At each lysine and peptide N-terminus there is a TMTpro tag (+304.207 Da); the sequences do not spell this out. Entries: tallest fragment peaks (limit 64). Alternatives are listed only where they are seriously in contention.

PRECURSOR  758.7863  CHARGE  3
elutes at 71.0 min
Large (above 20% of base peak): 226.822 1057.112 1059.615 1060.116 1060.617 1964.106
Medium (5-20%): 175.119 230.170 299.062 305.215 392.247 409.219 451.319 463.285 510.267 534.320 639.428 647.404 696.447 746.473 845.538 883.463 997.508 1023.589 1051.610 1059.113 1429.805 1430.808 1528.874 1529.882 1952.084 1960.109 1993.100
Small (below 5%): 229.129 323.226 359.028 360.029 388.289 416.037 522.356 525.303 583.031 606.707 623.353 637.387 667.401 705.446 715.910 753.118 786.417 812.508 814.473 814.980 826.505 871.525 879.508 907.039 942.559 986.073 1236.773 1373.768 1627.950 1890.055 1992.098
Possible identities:
1) SAALVVKNPYLTYAR (99%)
Mods: only the fixed ones
Monoisotopic mass: 2273.3393 Da
Intensity explained: 32%
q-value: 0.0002
Stretches of unproven order: Y13-A14
Peaks accounted for:
883.463: y7
647.404: b4
997.508: y8
534.320: b3
696.447: b8^2
746.473: b5
175.119: y1
305.215: whole tag
845.538: b6
1430.808: y9+i
510.267: y4
639.428: b7^2
1429.805: y9
1529.882: y10+i
1528.874: y10
463.285: b2
392.247: b1
409.219: y3
814.980: y11^2+i
1627.950: y11
623.353: y5
786.417: y6
826.505: b10^2
753.118: precursor-NH3^3
814.473: y11^2
229.129: y2-NH3

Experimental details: The proteins underwent trypsin digestion. Instrument of acquisition: Orbitrap Fusion Lumos.